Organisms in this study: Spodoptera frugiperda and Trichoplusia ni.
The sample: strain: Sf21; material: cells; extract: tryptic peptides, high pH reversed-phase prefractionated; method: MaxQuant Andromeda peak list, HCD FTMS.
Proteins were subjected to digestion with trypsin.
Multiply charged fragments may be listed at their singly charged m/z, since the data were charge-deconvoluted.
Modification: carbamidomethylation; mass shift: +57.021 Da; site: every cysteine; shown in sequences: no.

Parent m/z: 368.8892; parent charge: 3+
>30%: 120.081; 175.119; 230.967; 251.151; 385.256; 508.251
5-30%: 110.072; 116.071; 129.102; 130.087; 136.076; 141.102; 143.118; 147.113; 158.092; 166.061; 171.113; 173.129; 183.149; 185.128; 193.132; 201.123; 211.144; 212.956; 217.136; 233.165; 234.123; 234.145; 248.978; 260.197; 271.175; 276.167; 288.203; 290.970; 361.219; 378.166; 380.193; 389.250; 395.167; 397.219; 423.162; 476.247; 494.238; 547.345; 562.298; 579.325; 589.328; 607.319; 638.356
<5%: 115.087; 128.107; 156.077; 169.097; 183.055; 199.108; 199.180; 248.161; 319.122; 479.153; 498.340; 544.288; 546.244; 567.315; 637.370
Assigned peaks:
y_1+ 175.119
y_2+ 288.203
y_3+ 385.256
y_3++ 193.132
y_4+ 498.340
b_2+ 251.151
b_3+ 380.193
b_4+ 508.251
b_5+ 607.319
y_1-NH3+ 158.092
y_2-NH3+ 271.175
a_5+ 579.325
internal IP-CO 183.149
internal IP 211.144
internal HEQ 395.167
internal HEQV 494.238
Imm-H 110.072
Ranked matches:
1. LHEQVIPLR | confident, 99%
Formula: C50H85N15O13
Matched intensity: 47%
Cleavages seen: 7 of 8